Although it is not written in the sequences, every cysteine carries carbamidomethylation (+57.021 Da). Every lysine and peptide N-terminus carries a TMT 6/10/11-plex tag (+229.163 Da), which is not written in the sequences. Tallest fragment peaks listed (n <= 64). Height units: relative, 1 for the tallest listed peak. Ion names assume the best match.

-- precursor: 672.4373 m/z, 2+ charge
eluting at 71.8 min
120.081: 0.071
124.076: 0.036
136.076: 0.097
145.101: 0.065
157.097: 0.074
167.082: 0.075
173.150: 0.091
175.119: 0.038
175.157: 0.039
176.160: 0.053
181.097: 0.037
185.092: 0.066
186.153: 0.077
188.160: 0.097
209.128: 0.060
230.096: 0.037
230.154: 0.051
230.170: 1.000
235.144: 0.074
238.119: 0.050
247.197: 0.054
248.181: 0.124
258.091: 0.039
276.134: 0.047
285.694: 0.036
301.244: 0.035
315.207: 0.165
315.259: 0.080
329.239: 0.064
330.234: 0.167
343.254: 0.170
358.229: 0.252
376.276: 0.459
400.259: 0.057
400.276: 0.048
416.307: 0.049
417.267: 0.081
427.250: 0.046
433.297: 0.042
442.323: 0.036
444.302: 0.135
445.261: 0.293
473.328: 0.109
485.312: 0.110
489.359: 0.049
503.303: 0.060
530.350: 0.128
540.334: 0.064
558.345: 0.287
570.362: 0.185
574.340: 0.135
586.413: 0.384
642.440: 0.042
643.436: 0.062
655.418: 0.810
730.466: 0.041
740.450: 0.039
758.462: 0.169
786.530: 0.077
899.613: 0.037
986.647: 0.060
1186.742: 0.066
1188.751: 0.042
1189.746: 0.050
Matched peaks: y1 376.276, y2 489.359, y3 586.413, y5 786.530, y6 899.613, y7 986.647, b1 358.229, b2 445.261, b3 558.345, b5 758.462, y7-NH3^2 485.312, b2-H2O 427.250, b3-H2O 540.334, b5-H2O 740.450, a1 330.234, a2 417.267, a3 530.350, a5 730.466, tag ion 230.170
ID: QSLLSPLK
Reliability: 99%
Alternative assignments: nothing close
Modified residues: only the fixed ones
Calculated mass: 1342.8590 Da
Precursor mass error: +0.8 ppm
Explained intensity: 49%
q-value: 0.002
Protein: Keratin, type II cytoskeletal 8 (Krt8, P11679)
Taxon: Mus musculus
Measured neutral mass: 1342.860 Da
Residues the ladder does not order: L4-S5

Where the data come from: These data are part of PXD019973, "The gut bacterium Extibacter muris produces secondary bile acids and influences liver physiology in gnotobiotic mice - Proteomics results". The sample comes from Mus musculus. Mice were colonized from birth with the minimal microbiota Oligo-MM with or without Extibacter muris and fed a low-fat or high-fat diet for eight weeks. Liver proteomes were measured by TMT-labelled untargeted proteomics to assess the effect of E. muris colonization. The sample: material: liver. The protease here was trypsin. Spectra were acquired on Q Exactive HF.